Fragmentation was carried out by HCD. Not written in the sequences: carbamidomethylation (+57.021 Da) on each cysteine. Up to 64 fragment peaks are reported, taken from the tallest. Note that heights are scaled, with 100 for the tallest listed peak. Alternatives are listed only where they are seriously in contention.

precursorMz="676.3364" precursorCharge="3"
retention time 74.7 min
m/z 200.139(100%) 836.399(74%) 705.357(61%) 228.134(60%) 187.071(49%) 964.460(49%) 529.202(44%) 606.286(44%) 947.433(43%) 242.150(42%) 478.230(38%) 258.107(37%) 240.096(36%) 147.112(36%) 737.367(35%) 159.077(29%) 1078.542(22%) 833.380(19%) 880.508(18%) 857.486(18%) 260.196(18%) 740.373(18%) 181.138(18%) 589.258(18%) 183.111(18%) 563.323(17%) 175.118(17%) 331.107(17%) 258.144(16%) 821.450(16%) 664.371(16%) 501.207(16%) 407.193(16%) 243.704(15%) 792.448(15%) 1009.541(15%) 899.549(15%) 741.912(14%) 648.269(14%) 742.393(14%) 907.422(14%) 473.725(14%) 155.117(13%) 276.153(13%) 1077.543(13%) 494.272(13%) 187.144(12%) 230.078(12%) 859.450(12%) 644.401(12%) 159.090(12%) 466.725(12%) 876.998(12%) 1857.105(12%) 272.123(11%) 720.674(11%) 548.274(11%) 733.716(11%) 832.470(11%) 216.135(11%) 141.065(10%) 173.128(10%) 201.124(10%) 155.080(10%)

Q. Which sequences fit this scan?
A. NLGTGTGYSVLQMVQAMEK
P(correct): 99%
Other contenders: none close

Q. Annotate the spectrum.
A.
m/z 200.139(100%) [a2] 836.399(74%) [y7] 705.357(61%) [y6] 228.134(60%) [b2] 187.071(49%) [?] 964.460(49%) [y8] 529.202(44%) [?] 606.286(44%) [y5] 947.433(43%) [y8-NH3] 242.150(42%) [internal-LQ] 478.230(38%) [y4] 258.107(37%) [?] 240.096(36%) [?] 147.112(36%) [y1] 737.367(35%) [?] 159.077(29%) [internal-GT] 1078.542(22%) [?] 833.380(19%) [b9-H2O] 880.508(18%) [?] 857.486(18%) [?] 260.196(18%) [?] 740.373(18%) [?] 181.138(18%) [?] 589.258(18%) [y5-NH3] 183.111(18%) [?] 563.323(17%) [?] 175.118(17%) [?] 331.107(17%) [?] 258.144(16%) [y2-H2O] 821.450(16%) [?] 664.371(16%) [?] 501.207(16%) [?] 407.193(16%) [y3] 243.704(15%) [?] 792.448(15%) [?] 1009.541(15%) [?] 899.549(15%) [?] 741.912(14%) [?] 648.269(14%) [?] 742.393(14%) [?] 907.422(14%) [?] 473.725(14%) [y8-H2O(2+)] 155.117(13%) [?] 276.153(13%) [y2] 1077.543(13%) [y9] 494.272(13%) [?] 187.144(12%) [?] 230.078(12%) [?] 859.450(12%) [?] 644.401(12%) [?] 159.090(12%) [?] 466.725(12%) [?] 876.998(12%) [?] 1857.105(12%) [?] 272.123(11%) [?] 720.674(11%) [?] 548.274(11%) [?] 733.716(11%) [?] 832.470(11%) [?] 216.135(11%) [?] 141.065(10%) [internal-GT-H2O] 173.128(10%) [?] 201.124(10%) [?] 155.080(10%) [?]